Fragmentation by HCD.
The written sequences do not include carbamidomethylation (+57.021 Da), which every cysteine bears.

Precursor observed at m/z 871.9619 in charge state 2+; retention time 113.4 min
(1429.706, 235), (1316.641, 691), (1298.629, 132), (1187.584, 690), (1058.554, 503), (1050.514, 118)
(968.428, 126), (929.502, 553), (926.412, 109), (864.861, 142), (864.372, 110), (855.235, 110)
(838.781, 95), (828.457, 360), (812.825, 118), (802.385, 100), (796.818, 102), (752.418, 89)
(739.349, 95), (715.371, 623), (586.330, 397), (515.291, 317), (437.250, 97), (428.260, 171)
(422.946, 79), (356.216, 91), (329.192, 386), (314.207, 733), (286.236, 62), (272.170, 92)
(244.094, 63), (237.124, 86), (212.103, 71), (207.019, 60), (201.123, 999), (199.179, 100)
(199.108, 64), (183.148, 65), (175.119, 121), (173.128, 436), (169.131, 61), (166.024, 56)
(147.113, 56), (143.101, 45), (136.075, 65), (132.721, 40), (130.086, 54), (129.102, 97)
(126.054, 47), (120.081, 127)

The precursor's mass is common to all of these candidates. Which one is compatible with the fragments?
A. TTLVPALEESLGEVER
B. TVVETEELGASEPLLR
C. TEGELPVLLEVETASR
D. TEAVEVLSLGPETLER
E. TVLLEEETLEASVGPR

(E)
Counting the matched b and y ions gives 1 for A, 2 for B, 1 for C, 1 for D and 15 for E.

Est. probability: 99%
Labelled peaks:
y1 +R 175.119
y2 +P 272.170
y3 +G 329.192
y4 +V 428.260
y5 +S 515.291
y6 +A 586.330
y7 +E 715.371
y8 +L 828.457
y9 +T 929.502
y10 +E 1058.554
y11 +E 1187.584
y12 +E 1316.641
y13 +L 1429.706
b2 +TV 201.123
b3 +L 314.207
y12-H2O 1298.629
a2 173.128
int. LLE 356.216